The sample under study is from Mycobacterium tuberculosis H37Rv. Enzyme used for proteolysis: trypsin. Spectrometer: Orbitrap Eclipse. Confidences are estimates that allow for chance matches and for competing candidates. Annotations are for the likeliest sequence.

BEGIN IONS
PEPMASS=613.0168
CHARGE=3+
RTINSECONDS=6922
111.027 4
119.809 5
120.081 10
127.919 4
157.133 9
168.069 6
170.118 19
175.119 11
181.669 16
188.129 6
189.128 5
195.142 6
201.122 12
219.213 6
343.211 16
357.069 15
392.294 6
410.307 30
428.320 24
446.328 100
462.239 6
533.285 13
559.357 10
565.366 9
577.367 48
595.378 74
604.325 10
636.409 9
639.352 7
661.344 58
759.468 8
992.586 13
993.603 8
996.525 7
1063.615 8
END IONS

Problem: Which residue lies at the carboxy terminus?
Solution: It is arginine (R).

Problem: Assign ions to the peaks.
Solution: y1 175.119, y3 462.239, y4 533.285, y5 604.325, y6 661.344, b6 565.366, b7 636.409, b11 992.586, b12 1063.615

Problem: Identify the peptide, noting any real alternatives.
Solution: {"APLAVLALGGEALGAATWR": 0.99}

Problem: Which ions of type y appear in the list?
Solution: y1, y3, y4, y5 and y6.

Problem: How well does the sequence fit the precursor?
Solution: The error is +1.5 ppm, given a calculated m/z of 613.0159.

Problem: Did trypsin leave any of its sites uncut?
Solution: The peptide contains none.